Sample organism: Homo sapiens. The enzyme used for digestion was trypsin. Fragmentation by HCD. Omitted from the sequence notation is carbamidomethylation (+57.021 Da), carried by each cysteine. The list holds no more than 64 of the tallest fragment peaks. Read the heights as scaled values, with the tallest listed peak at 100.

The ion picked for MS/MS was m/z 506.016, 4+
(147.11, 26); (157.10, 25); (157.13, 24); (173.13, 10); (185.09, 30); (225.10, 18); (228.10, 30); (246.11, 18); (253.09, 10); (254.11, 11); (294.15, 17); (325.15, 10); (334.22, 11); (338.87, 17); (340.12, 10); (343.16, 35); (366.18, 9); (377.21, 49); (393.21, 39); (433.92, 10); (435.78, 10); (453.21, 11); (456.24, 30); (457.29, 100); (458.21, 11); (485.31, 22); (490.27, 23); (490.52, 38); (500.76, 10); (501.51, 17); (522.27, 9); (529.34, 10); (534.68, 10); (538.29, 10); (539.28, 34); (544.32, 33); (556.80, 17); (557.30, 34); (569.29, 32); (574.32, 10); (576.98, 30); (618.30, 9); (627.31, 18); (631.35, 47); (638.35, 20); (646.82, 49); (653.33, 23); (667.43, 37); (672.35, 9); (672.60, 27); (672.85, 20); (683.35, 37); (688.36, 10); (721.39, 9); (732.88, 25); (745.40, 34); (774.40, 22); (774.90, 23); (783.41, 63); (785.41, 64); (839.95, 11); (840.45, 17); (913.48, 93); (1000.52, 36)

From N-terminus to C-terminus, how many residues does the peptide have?
It has 20 residues.

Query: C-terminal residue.
Lysine (K).

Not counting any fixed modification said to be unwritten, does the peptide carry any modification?
The answer is no.

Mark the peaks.
y1 (147.11) | y4 (457.29) | y5 (544.32) | y6 (631.35) | y7 (745.40) | y9 (913.48) | y10 (1000.52) | y10^2+ (500.76) | y11^2+ (569.29) | y13^2+ (683.35) | y14^2+ (732.88) | y15^2+ (783.41) | y16^2+ (839.95) | b2 (185.09) | b4 (343.16) | b5 (456.24) | b6 (557.30) | y12-NH3^2+ (618.30) | y15-H2O^2+ (774.40) | y15-NH3^2+ (774.90) | b3-H2O (254.11) | b4-H2O (325.15) | b6-H2O (539.28) | b7-H2O (638.35) | a2 (157.10) | p-H2O^4+ (501.51) | internal HS (225.10) | internal SSA-H2O (228.10) | internal SSA (246.11) | internal DH (253.09) | internal DHS (340.12) | internal IDH (366.18) | internal IDHS (453.21) | y16^2+ 13C (840.45)

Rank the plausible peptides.
PSSAITVIDHSPANSSPRGK (high)

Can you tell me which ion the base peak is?
You are looking at y4 at m/z 457.29, which corresponds to the last 4 residues (PRGK), charge 1+.

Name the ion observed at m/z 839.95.
m/z 839.95 represents y16^2+, namely the last 16 residues (ITVIDHSPANSSPRGK), charge 2+.

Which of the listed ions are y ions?
y1, y4, y5, y6, y7, y9, y10, y11, y13, y14, y15 and y16.

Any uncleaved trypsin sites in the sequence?
The chain stayed uncut after R18, which makes 1.